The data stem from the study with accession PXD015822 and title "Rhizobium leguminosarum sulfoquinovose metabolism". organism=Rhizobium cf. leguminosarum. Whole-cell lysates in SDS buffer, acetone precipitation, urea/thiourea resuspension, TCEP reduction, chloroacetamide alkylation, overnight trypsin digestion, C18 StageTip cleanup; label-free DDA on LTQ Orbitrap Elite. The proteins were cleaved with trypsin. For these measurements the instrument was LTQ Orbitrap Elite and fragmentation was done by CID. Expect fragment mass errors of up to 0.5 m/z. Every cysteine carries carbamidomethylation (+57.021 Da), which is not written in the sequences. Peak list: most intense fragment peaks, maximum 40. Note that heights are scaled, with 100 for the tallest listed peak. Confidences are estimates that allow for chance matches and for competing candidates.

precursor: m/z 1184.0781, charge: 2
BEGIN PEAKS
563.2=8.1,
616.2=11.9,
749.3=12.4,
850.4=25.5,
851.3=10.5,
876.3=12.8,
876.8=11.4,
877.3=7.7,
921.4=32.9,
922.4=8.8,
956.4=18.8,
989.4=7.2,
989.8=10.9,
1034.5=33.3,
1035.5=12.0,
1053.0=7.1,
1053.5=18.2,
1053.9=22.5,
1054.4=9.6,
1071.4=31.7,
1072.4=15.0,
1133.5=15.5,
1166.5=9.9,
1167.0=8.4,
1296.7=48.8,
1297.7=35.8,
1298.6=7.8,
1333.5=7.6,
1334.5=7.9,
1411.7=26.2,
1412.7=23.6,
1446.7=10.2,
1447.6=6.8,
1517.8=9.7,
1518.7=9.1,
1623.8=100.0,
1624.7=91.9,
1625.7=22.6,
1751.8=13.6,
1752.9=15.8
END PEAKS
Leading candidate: MLQQDKPDDYVLATGETTSVR
Probability correct: 0.99
Mods: none
Chemical formula: C100H163N27O37S
Monoisotopic mass: 2366.1424 Da
Error: -0.3 ppm
Bond coverage: 10 of 20
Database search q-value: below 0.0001
Fragment assignments:
563.2	y5
749.3	y7
850.4	y8
921.4	y9
1034.5	y10
1133.5	y11
1296.7	y12
1411.7	y13
1623.8	y15
1751.8	y16
876.3	y16++
616.2	b5
956.4	b8
1071.4	b9
1333.5	b11
1446.7	b12
1517.8	b13
1053.0	y19-H2O++
1053.5	b9-H2O
851.3	y8 13C
922.4	y9 13C
1035.5	y10 13C
1072.4	b9 13C
1297.7	y12 13C
1334.5	b11 13C
1412.7	y13 13C
1447.6	b12 13C
1518.7	b13 13C
1624.7	y15 13C
1752.9	y16 13C